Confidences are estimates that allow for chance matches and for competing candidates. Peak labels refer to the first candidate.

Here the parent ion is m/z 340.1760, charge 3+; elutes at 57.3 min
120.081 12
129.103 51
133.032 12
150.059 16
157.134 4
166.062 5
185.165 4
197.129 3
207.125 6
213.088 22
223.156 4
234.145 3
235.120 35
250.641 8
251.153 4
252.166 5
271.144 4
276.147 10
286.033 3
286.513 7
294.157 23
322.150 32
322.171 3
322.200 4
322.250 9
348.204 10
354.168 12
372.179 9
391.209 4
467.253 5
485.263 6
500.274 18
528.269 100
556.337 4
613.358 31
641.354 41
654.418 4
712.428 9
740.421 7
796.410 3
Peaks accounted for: 129.103 -> a2; 150.059 -> y1; 207.125 -> int HP-CO; 223.156 -> int HI-CO; 235.120 -> int HP; 251.153 -> int HI; 276.147 -> b3-H2O; 294.157 -> b3; 348.204 -> int PHI; 372.179 -> int HPH; 391.209 -> b4; 485.263 -> int HPHI; 500.274 -> a5; 528.269 -> b5; 613.358 -> a6; 641.354 -> b6; 712.428 -> a7; 740.421 -> b7
Best candidate: GVHPHIVEM
Posterior probability: 99%
Elemental formula: C45H71N13O12S
Calculated monoisotopic mass: 1017.5066 Da
Explained intensity: 70%
Bonds covered: 6 of 8
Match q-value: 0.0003
Protein: Nebulette (NEBL, O76041)
Residues: 823-831
Protein's organism: Homo sapiens
Precursor neutral mass: 1017.506 Da

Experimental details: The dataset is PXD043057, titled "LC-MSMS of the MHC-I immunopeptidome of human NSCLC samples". The sample was sourced from Homo sapiens. Sample conditions: material: lung tumor tissue; clinical group: non-small cell lung carcinoma; extract: MHC class I immunoprecipitation (W6/32), eluted peptides. The peptides went into the measurement without being digested by a protease. Note that the instrument was orbitrap.